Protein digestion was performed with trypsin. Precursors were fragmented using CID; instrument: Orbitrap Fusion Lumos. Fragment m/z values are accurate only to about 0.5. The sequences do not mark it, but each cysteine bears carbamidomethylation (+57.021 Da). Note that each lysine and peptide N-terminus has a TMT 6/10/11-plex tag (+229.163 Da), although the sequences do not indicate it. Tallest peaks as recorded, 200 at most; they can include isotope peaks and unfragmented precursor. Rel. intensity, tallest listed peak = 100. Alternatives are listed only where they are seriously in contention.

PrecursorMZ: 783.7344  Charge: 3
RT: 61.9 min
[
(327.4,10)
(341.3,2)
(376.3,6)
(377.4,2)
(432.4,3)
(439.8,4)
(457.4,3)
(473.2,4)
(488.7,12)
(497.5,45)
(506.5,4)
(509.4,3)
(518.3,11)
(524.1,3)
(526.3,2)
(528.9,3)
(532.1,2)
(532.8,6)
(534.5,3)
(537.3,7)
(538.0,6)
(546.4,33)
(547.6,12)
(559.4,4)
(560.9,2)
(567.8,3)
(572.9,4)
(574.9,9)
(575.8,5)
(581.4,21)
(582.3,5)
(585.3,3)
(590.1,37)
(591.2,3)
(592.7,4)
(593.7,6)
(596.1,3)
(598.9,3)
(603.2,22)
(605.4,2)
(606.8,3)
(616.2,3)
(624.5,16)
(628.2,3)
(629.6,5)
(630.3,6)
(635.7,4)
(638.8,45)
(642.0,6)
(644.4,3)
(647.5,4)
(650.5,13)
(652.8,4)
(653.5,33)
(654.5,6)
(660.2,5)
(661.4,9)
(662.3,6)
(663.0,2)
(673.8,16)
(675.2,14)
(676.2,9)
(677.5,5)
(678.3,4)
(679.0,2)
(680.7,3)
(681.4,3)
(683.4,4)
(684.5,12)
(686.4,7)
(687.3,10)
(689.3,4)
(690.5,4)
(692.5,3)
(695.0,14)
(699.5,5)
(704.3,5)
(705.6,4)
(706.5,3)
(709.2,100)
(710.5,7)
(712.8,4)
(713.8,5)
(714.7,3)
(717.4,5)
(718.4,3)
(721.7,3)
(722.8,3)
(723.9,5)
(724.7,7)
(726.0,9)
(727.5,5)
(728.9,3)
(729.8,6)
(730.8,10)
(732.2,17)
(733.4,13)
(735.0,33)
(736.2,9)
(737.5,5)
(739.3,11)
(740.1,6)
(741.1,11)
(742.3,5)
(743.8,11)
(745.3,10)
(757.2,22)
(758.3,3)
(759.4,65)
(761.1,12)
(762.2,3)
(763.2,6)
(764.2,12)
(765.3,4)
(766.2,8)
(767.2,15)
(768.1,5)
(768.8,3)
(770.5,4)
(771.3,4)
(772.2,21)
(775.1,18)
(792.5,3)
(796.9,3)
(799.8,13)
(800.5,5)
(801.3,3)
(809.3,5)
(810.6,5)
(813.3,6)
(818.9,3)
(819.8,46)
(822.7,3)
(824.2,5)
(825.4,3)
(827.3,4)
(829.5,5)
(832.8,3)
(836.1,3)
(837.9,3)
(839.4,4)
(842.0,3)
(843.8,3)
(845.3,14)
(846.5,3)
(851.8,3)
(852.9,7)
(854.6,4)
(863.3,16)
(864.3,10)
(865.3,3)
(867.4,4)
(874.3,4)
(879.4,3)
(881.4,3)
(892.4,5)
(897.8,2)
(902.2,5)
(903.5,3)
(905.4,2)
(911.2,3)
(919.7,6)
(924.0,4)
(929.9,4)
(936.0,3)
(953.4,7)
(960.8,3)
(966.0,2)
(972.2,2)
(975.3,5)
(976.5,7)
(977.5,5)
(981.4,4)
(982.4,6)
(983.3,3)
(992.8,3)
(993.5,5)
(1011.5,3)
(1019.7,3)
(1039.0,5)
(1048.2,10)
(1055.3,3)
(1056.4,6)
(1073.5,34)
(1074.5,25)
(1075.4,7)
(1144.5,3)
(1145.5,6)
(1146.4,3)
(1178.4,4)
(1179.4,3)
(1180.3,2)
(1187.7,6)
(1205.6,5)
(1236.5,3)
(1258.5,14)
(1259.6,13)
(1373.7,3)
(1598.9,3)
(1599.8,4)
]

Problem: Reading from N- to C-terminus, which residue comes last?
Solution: It is arginine (R).

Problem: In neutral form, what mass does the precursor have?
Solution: Taking the proton mass 1.00728 off the m/z and then multiplying by 3 gives 2348.181 Da.

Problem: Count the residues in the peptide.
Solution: 19 residues in total.

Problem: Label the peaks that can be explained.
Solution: 327.4 (b4-98^2), 488.7 (y9^2 or b6^2), 497.5 (b7-98^2), 546.4 (b7^2), 590.1 (b9-98^2), 638.8 (b9^2), 653.5 (b4-98), 654.5 (b4-98 isotope), 661.4 (y6), 687.3 (y13^2 or b10^2), 695.0 (b11-98^2), 732.2 (y7), 735.0 (b11-18^2), 743.8 (b11^2), 799.8 (y15^2), 845.3 (y8-18 or b13^2), 863.3 (y8), 864.3 (y8 isotope), 1073.5 (y10), 1074.5 (y10 isotope), 1258.5 (y12), 1259.6 (y12 isotope)

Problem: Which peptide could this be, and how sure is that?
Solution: VRVS[Phospho]PQDANPLMANGTLTR
Est. probability: 99%

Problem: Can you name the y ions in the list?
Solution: y6, y7, y8, y10, y12 and y15.